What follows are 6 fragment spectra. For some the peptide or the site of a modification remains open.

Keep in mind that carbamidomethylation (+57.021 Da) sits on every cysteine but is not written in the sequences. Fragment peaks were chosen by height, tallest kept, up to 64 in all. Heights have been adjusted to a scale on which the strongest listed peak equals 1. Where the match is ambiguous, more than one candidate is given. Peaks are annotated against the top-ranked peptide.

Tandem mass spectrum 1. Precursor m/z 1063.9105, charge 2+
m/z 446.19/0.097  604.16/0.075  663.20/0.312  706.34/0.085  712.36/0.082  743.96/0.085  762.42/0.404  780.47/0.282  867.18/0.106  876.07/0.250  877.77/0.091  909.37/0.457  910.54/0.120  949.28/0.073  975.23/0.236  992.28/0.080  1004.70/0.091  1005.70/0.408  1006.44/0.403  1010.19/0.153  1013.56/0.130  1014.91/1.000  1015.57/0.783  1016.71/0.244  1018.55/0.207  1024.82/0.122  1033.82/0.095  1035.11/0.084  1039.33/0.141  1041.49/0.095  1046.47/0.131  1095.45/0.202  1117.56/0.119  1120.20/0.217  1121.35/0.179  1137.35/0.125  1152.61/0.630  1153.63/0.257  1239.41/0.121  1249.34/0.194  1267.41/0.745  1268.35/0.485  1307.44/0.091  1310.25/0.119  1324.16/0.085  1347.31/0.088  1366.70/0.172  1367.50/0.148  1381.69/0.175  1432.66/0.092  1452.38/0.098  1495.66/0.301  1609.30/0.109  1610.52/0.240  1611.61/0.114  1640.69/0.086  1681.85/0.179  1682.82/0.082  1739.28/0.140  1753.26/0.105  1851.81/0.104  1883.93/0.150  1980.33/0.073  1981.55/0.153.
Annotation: 780.47 is y6 | 909.37 is y7 +E | 1095.45 is y8 +W | 1152.61 is y9 +G | 1267.41 is y10 +D | 1366.70 is y11 +V | 1495.66 is y12 +E | 1610.52 is y13 +D | 1681.85 is y14 +A | 1006.44 is y16²⁺ +YS[Phospho] | 446.19 is b3 +DYS[Phospho] | 975.23 is b8 | 1347.31 is b11 +GWE | 1609.30 is b13 +FD | 1851.81 is b15 +EL | 876.07 is y15-H3PO4²⁺ | 663.20 is b6-H3PO4 | 762.42 is b7-H3PO4 | 1249.34 is b11-H3PO4 | 1640.69 is b14-H3PO4 | 604.16 is a5 | 1014.91 is precursor-H3PO4²⁺ | 910.54 is y7 iso1 | 1153.63 is y9 iso1 | 1268.35 is y10 iso1 | 1611.61 is y13 iso1 | 1682.82 is y14 iso1
Peptide call: DYS[Phospho]ADEVDGWEFDELEK [confident, 99%]
Chemical formula: C90H124N19O39P
Precursor error: +1.1 ppm
Cleavages seen: 12 of 16

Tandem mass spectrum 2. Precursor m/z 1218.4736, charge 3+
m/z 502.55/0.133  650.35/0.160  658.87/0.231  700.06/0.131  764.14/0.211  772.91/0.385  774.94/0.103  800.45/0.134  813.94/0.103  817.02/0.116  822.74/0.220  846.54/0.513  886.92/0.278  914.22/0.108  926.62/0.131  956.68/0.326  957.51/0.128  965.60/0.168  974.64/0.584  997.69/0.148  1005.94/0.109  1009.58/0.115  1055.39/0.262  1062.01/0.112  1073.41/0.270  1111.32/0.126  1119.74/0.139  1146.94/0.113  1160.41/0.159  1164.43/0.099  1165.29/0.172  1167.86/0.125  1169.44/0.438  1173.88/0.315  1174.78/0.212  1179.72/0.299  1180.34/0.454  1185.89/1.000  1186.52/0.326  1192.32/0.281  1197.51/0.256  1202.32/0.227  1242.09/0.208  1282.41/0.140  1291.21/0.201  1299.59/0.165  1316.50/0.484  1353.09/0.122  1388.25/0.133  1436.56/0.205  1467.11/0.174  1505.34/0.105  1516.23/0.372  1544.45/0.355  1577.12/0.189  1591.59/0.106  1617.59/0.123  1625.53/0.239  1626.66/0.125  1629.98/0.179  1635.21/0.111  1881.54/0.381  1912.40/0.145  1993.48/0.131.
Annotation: 846.54 is y7 | 974.64 is y8 +Q | 1073.41 is y9 +V | 1202.32 is y10 +E | 1316.50 is y11 +N | 658.87 is y11²⁺ | 1544.45 is y13 +EV | 772.91 is y13²⁺ | 886.92 is y15²⁺ +EV | 1173.88 is y19²⁺ | 1516.23 is y25²⁺ | 1629.98 is y27²⁺ +QV | 1192.32 is b10 | 1436.56 is b12 +DE | 1881.54 is b15 +S[Phospho]DY | 1005.94 is b16²⁺ +E | 1119.74 is b18²⁺ +VE | 1169.44 is b19²⁺ +V | 1467.11 is y25-H3PO4²⁺ | 1505.34 is b13-H3PO4 | 956.68 is b16-H3PO4²⁺ | 1160.41 is b19-H2O²⁺ | 1242.09 is b21-H3PO4²⁺ | 1164.43 is a10 | 1055.39 is b17²⁺ or y9-H2O | 1185.89 is precursor-H3PO4³⁺
Peptide call: FFTQVGS[Phospho]ESEDES[Phospho]DYEVEVNEVQNDDVNNR [possible, 55%]; FFTQVGSES[Phospho]EDES[Phospho]DYEVEVNEVQNDDVNNR [unlikely, 35%]; FFT[Phospho]QVGSESEDES[Phospho]DYEVEVNEVQNDDVNNR [unlikely, 5%]
The site of the modification is ambiguous.

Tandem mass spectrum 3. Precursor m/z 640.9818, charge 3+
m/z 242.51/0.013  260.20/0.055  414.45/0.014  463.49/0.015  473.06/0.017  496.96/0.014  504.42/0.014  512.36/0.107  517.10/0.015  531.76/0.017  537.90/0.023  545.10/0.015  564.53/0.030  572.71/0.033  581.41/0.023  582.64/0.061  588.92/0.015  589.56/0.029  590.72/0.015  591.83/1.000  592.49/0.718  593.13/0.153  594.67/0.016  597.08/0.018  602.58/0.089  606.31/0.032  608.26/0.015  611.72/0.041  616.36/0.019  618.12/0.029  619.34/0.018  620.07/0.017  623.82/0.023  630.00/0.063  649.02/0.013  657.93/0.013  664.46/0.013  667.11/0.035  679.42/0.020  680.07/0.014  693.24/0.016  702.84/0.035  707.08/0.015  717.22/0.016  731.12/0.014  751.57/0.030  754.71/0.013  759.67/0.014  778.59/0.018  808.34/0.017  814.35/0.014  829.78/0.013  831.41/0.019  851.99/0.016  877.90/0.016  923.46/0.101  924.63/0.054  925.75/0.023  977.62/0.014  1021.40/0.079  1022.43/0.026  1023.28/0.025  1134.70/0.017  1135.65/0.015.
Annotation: 572.71 is y10²⁺ | 593.13 is y15³⁺ | 581.41 is b5 | 602.58 is b11²⁺ | 667.11 is b12²⁺ +Q | 618.12 is b12-H3PO4²⁺
Peptide call: SGRIS[Phospho]PVVTLNQANDNR [probable, 85%]
Chemical formula: C75H130N27O30P
Precursor error: +1.1 ppm
Cleavages seen: 5 of 16

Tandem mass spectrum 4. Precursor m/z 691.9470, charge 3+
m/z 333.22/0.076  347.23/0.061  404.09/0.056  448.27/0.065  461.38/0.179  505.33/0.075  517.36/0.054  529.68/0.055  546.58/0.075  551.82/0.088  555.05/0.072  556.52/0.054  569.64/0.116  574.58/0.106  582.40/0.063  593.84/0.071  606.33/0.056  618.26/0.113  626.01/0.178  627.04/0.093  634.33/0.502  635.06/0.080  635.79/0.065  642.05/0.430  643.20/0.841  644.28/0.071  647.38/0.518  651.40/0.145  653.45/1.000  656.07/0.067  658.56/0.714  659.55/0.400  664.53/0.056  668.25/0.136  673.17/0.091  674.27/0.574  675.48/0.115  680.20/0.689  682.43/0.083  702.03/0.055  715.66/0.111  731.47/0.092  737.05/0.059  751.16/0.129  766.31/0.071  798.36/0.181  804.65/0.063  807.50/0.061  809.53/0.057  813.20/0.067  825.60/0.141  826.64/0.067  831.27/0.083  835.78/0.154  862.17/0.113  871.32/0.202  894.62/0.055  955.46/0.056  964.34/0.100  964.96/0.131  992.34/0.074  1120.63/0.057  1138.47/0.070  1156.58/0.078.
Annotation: 333.22 is y2 +WK | 461.38 is y4 +GA | 574.58 is y5 +L | 804.65 is y7 +ET | 517.36 is y9²⁺ +DN | 1156.58 is b10 | 635.79 is b11²⁺ +N | 807.50 is b14²⁺ +ETL | 835.78 is b15²⁺ +G | 871.32 is b16²⁺ +A | 551.82 is y10-H3PO4²⁺ | 1138.47 is b10-H2O | 702.03 is b13-H3PO4²⁺ | 798.36 is b14-H2O²⁺ | 651.40 is y11²⁺ or b12-H3PO4²⁺ | 751.16 is b13²⁺ or y13²⁺
Peptide call: EAEENAETS[Phospho]DNETLGAWK [possible, 50%]; EAEENAET[Phospho]SDNETLGAWK [possible, 45%]
The site of the modification is ambiguous.

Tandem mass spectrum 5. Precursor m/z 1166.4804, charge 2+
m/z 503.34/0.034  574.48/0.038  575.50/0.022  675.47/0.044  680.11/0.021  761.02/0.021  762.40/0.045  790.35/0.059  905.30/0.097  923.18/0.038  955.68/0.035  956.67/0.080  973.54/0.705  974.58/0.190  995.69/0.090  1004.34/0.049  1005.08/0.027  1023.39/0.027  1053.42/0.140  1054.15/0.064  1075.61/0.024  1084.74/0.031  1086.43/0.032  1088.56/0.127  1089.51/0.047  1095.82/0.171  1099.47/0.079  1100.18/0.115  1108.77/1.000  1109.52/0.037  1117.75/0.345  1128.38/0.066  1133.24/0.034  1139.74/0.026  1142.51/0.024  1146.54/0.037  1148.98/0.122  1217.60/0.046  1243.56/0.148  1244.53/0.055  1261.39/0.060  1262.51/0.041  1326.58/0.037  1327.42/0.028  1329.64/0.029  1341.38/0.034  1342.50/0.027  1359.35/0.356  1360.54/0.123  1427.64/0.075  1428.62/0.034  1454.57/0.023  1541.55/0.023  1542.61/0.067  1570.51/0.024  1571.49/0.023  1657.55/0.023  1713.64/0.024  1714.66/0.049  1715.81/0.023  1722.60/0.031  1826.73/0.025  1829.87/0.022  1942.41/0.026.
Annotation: 503.34 is y4 | 574.48 is y5 +A | 973.54 is y9 | 1088.56 is y10 +D | 1326.58 is y12 +S[Phospho]A | 1427.64 is y13 +T | 1714.66 is y16 +GDD | 1053.42 is y20²⁺ | 790.35 is b8 | 905.30 is b9 +D | 1359.35 is b13 | 1570.51 is b15 +PN | 1142.51 is y11-NH3 | 1329.64 is y13-H3PO4 | 1146.54 is b12-H3PO4 | 1261.39 is b13-H3PO4 | 1341.38 is b13-H2O | 1117.75 is precursor-H3PO4²⁺ | 974.58 is y9 iso1 | 1089.51 is y10 iso1 | 1262.51 is b13-H3PO4 iso1 | 1327.42 is y12 iso1 | 1360.54 is b13 iso1 | 1571.49 is b15 iso1 | 1715.81 is y16 iso1
Peptide call: LISCSGGDDTS[Phospho]ADPNSTALENK [likely, 70%]; LISCSGGDDT[Phospho]SADPNSTALENK [unlikely, 30%]
The site of the modification is ambiguous.

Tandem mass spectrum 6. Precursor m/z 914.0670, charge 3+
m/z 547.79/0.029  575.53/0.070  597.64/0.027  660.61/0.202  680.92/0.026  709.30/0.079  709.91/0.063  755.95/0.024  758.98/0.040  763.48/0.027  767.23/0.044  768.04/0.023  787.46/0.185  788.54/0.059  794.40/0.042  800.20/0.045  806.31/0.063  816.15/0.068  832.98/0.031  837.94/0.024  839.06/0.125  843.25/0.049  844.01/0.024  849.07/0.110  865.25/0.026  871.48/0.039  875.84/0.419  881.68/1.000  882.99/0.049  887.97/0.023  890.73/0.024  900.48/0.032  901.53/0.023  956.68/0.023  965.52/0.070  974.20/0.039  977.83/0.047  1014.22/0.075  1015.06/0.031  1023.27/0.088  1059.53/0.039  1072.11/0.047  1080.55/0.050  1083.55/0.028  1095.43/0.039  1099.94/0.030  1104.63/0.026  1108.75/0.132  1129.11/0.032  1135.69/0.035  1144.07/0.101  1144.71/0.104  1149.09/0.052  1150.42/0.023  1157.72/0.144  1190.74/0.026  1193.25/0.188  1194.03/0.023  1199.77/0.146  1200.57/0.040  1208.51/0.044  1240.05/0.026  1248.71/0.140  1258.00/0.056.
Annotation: 787.46 is y7 | 900.48 is y8 +I | 680.92 is y12²⁺ | 758.98 is y14²⁺ +VG | 1072.11 is y19²⁺ | 1129.11 is y20²⁺ +N | 1157.72 is y21²⁺ +G | 1193.25 is y22²⁺ +A | 839.06 is y23³⁺ +E | 660.61 is y13-H3PO4²⁺ | 1023.27 is y19-H3PO4²⁺ | 1108.75 is y21-H3PO4²⁺ | 1144.07 is y22-H3PO4²⁺ | 881.68 is precursor-H3PO4³⁺ | 788.54 is y7 iso1 | 901.53 is y8 iso1
Peptide call: ILEAGNDS[Phospho]TENVGS[Phospho]VGHIPDLESAR [likely, 65%]; ILEAGNDST[Phospho]ENVGS[Phospho]VGHIPDLESAR [unlikely, 30%]
The site of the modification is ambiguous.

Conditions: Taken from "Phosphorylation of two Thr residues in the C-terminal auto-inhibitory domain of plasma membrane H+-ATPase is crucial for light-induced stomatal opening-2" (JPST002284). Taxonomy: Arabidopsis thaliana. Phosphoproteome analysis of Arabidopsis guard cell protoplasts from wild type and phot1-5 phot2-1 mutant, kept under red light with or without a blue light pulse. The aim is to find which H+-ATPase sites are phosphorylated in response to blue light in a phototropin-dependent way. Peptides were generated by digestion with trypsin. Data acquired on LTQ Orbitrap. Fragment m/z values are accurate only to about 0.5.